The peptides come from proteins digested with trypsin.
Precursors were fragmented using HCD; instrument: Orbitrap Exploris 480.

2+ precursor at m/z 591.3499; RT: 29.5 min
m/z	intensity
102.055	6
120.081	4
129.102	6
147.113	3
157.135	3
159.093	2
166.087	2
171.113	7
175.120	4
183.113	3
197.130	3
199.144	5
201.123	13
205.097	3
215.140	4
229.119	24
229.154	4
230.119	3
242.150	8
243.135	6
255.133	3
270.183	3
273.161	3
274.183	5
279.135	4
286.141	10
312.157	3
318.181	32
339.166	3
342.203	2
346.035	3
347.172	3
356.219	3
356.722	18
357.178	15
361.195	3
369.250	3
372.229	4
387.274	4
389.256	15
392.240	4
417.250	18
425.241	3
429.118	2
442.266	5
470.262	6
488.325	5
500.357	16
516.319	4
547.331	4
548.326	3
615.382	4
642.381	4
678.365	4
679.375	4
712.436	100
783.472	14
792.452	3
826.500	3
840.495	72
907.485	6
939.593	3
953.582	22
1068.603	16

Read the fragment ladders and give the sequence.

With m/z 591.3499 and charge 2+, the precursor has a neutral mass of 1180.685 Da.

Take water plus a proton (19.018) as the start and read the y series from the C-terminus:
y1 175.120: +156.102 = R
y3 387.274: +212.154 = a gap that could be L/I + V
y4 500.357: +113.083 = L/I
y5 615.382: +115.025 = D
y6 712.436: +97.054 = P
y7 783.472: +71.036 = A
y8 840.495: +57.023 = G
y9 953.582: +113.087 = L/I
y10 1068.603: +115.021 = D
The gap from the last y ion to the whole peptide (MH+) is 113.09, which corresponds to L/I

b series | from N-terminus | start H+ (1.007):
b2 229.119: +228.112 = a gap that could be D + L/I, or E + V, or M + P
b3 342.203: +113.084 = L/I
b? 470.262: +128.059 = a gap that could be Q, or A + G

That gives LDLGAPDL(212.154 Da)R; these steps do not settle the rest. L is written for L/I.

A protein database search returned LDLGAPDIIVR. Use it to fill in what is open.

IV weighs 212.152, for the gap of 212.154.
The peptide's calculated mass is 1180.682 Da.

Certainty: high, 99%
Marked peaks: y6 at 712.436 | y8 at 840.495 | b2 at 229.119 | y9 at 953.582 | y6^2 at 356.722 | y4 at 500.357 | y10 at 1068.603 | DLGA internal at 357.178 | y7 at 783.472 | a2 at 201.123 | DLG internal at 286.141 | LGA internal at 242.150 | LG internal at 171.113 | b5 at 470.262 | a5 at 442.266 | y3 at 387.274 | y7^2 at 392.240 | y5 at 615.382 | y1 at 175.120 | b3 at 342.203